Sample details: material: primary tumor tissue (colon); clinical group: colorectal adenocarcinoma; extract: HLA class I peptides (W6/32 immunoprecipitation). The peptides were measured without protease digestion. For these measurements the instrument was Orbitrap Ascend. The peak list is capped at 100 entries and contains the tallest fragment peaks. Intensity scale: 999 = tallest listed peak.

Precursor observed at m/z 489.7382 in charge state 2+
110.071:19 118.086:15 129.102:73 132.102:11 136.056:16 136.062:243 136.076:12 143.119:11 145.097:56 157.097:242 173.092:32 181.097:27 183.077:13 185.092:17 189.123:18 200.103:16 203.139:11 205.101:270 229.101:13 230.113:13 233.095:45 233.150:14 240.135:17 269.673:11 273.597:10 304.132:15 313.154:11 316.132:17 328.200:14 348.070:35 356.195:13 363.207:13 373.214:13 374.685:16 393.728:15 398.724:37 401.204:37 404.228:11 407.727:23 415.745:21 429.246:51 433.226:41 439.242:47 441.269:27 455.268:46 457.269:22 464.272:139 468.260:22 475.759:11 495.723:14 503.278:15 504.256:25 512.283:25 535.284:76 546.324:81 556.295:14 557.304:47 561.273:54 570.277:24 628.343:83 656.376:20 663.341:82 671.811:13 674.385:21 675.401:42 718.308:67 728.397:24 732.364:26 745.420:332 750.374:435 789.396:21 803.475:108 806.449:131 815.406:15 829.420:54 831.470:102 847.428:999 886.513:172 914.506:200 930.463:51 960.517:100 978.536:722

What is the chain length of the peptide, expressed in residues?
The peptide has 9 residues.

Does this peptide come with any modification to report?
None to report.

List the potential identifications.
MPSQSRSSV
Match confidence: 99%

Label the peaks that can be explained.
mz,ion
118.086,y1
229.101,b2
316.132,b3
535.284,y5
663.341,y6
732.364,y7-H2O
750.374,y7
829.420,y8-H2O
847.428,y8
Likely co-fragmented peptide: TMAQKTQAV (2+, m/z 489.26): y2 189.123, b2 233.095, b3 304.132, y5 546.324, y6 674.385, y7 745.420, b7 789.396